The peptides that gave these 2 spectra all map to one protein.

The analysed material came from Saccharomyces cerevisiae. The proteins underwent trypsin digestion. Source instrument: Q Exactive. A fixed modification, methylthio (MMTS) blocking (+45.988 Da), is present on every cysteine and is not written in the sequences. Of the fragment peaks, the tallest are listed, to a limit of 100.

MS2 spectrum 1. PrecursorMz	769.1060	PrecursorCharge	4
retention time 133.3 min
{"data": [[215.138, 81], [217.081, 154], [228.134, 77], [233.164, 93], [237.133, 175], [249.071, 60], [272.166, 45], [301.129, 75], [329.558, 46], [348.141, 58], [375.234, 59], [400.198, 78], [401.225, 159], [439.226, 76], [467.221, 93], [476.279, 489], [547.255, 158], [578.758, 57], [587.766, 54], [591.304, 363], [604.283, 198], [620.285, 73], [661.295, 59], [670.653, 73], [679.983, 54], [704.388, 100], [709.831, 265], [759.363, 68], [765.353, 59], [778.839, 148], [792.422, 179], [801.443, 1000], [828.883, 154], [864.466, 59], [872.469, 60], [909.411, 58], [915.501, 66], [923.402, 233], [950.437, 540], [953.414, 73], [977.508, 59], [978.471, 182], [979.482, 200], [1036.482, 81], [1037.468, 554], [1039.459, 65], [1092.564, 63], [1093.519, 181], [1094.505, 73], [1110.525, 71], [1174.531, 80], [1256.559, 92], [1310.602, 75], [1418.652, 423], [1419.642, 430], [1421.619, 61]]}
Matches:
* SEIHHFGDIGYYHVPFHSCPIDTSIR (prob. 99%)
Matched peaks: 801.443 (y7), 1037.468 (y9), 950.437 (y8), 476.279 (y4), 1419.642 (b12), 1418.652 (y12), 591.304 (y5), 709.831 (y12^2), 923.402 (b8), 604.283 (b5), 1093.519 (b10), 237.133 (int(HV)), 401.225 (y7^2), 547.255 (b10^2), 217.081 (b2), 778.839 (b13^2), 704.388 (y6), 467.221 (b4), 1256.559 (b11), 1036.482 (b9), 1174.531 (y10), 400.198 (int(YHV)), 439.226 (a4), 301.129 (int(YH)), 759.363 (y13^2), 375.234 (y3), 661.295 (y11^2), 909.411 (y15^2), 578.758 (y10-H2O^2), 679.983 (y17^3), 587.766 (y10^2)

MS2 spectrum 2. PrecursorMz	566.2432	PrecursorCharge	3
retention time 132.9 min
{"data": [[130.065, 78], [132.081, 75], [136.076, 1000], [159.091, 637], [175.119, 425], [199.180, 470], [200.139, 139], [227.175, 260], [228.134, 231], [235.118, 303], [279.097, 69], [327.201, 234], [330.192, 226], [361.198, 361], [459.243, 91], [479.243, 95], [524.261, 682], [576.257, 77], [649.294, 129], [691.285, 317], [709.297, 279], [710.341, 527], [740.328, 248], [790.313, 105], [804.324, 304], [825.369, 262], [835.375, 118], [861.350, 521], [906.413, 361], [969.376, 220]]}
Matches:
* HPLMDDYDWYWR (prob. 99%)
Matched peaks: 136.076 (Imm-Y), 524.261 (y3), 159.091 (Imm-W), 710.341 (y4), 175.119 (y1), 361.198 (y2), 691.285 (b6-H2O), 235.118 (b2), 709.297 (b6), 825.369 (y5), 330.192 (b3-H2O), 969.376 (b8-H2O), 479.243 (b4), 576.257 (b5-H2O), 279.097 (int(DY))

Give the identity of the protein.
Alpha-1,2 mannosyltransferase KTR1 (KTR1, P27810).

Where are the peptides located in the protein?
HPLMDDYDWYWR (185-196), SEIHHFGDIGYYHVPFHSCPIDTSIR (327-352).

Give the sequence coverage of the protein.
Of the 393 residues in the protein, the peptides cover 38, or 10%.